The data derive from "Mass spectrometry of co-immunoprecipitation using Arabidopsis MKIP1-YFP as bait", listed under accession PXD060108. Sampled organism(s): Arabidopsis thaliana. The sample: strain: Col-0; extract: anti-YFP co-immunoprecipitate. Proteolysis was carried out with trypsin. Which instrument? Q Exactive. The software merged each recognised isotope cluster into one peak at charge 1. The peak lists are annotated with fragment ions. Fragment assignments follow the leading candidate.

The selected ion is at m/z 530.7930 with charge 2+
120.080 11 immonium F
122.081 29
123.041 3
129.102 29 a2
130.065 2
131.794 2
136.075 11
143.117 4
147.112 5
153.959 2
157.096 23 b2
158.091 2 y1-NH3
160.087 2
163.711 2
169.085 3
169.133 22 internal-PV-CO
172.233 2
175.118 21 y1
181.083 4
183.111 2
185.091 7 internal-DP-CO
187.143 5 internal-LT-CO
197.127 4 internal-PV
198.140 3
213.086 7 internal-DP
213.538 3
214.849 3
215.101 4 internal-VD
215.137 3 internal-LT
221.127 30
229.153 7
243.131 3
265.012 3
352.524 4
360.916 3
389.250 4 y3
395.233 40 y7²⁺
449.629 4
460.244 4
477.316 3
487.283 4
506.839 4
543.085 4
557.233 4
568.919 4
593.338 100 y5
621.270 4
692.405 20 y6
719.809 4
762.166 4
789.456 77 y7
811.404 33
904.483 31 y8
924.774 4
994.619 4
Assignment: GVDPVGFLTR
Probability: 99%
PTMs: none | Formula: C48H77N13O14 | Calculated mass: 1059.5713 Da | Error: +0.1 ppm | Explained intensity: 65% | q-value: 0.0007 | Neutral mass: 1059.571 Da | Specificity: one end was not made by the enzyme | Order not shown by the fragments: G1-V2, G6-F7, L8-T9